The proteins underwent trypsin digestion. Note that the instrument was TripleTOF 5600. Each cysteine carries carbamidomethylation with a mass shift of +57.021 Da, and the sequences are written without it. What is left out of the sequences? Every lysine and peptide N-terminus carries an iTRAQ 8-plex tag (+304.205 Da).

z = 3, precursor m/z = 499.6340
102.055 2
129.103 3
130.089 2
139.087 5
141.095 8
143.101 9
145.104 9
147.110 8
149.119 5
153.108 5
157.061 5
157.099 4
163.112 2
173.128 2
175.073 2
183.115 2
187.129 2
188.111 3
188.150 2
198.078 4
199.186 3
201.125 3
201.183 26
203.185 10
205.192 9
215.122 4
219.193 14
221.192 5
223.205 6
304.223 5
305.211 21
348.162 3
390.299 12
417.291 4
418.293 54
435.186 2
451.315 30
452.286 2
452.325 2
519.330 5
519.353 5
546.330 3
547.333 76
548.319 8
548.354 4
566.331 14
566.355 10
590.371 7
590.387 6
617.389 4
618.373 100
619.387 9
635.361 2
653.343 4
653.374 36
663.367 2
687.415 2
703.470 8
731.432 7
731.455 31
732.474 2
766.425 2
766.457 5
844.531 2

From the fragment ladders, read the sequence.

The precursor m/z of 499.6340 at charge 3+ translates to a neutral mass of 1495.880 Da.

y series, C-terminal residue first, counted from water plus a proton (19.018):
y1 451.315: +432.297 = K(+304.21)
y3 653.374: +202.059 = possibly A + M, or D + S (order not shown)
y4 766.457: +113.083 = L/I
Subtracting the last y ion from MH+: 730.43 = unidentified residues

b ladder from the N-terminus, baseline proton = 1.007:
b1 418.293: +417.286 = L/I with the terminal +304.21
b2 547.333: +129.040 = E
b3 618.373: +71.040 = A
b4 731.455: +113.082 = L/I
b5 844.531: +113.076 = L/I
From the end of the b ladder to the whole peptide (MH+, less water): 634.35 = unidentified residues

These singly charged ions give only part of the sequence: LEALL[202.059 Da]K. Any L could be I.

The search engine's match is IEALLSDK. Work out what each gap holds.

202.059: SD, 202.059 by calculation
The peptide's calculated mass is 1495.907 Da.

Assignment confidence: 99%
Explained peaks:
451.315	y1
653.374	y3
766.457	y4
418.293	b1
547.333	b2
618.373	b3
731.455	b4
844.531	b5
635.361	y3-H2O
390.299	a1
590.371	a3
102.055	imm(E)
305.211	whole tag